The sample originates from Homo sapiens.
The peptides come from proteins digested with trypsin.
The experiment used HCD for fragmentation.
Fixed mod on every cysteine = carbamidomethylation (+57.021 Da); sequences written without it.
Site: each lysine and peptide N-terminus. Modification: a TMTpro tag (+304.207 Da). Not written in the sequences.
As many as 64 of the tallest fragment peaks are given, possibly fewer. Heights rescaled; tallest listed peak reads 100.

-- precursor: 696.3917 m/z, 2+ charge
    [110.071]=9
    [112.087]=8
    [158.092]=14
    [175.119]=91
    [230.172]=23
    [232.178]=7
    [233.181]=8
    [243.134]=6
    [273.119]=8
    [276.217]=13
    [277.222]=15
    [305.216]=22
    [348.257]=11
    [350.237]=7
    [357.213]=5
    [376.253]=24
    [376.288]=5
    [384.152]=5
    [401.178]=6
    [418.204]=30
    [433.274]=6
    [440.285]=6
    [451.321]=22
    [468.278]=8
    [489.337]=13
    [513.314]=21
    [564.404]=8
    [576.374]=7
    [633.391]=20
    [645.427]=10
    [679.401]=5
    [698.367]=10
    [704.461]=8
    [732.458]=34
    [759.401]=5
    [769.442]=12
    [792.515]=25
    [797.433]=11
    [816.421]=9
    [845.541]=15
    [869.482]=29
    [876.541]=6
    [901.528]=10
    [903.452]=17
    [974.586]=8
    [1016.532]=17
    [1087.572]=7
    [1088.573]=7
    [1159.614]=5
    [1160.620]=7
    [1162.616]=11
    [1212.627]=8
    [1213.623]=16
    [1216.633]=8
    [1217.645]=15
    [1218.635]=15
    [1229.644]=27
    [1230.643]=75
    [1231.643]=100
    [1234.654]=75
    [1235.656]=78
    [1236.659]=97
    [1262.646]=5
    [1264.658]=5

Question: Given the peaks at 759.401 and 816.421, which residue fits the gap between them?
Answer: Gap of 57.020 observed, consistent with residue mass 57.021 for glycine (G).

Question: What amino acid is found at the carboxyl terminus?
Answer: Arginine, i.e. R.

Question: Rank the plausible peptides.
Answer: ALSGVLEQDR
Conf.: 0.99
Close rivals: -

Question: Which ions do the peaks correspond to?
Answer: y1 = 175.119; b5 = 732.458; y3 = 418.204; b1 = 376.253; whole tag = 305.216; b4 = 633.391; y8 = 903.452; y9 = 1016.532; b6 = 845.541; y1-NH3 = 158.092; b2 = 489.337; a1 = 348.257; y7 = 816.421; imm(R-NH3) = 112.087; a5 = 704.461; b7 = 974.586; y2-NH3 = 273.119; b3 = 576.374; y3-NH3 = 401.178; int LSGV = 357.213; y6 = 759.401

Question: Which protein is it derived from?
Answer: HBS1-like protein (HBS1L, Q9Y450), residues 115 to 124.

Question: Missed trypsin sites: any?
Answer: The peptide contains none.

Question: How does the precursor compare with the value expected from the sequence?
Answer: A theoretical m/z of 696.3943 puts the error at -3.8 ppm.